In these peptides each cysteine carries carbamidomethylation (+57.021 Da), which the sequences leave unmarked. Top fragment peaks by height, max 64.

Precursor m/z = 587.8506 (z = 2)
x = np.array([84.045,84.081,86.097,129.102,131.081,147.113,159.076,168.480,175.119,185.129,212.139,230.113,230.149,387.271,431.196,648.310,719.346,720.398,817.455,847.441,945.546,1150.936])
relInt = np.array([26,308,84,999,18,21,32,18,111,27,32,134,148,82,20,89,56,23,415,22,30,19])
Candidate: TKKPFADVIR [confident]
Formula: C54H91N15O14
Precursor mass error: -0.3 ppm
Intensity explained: 45%
Cleavages seen: 5 of 9
Measured neutral mass: 1173.687 Da
Order taken from the database: T1-K2, F5-D7, V8-I9
Marked peaks: y1 = 175.119, y3 = 387.271, y6 = 720.398, y7 = 817.455, y8 = 945.546, b2 = 230.149, b2-H2O = 212.139, imm K-NH3 = 84.081, imm L/I = 86.097
Probably mixed in: SAAVKAPGFGDR [z=2] - b2 = 159.076, b3 = 230.113, y6 = 648.310, y7 = 719.346, y8 = 847.441

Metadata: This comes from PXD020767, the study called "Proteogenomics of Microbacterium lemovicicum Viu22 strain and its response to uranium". Species sampled: Microbacterium sp. LEw-1055. Experimental condition: strain: Viu22. Enzyme used for proteolysis: trypsin. These spectra were measured on Q Exactive HF.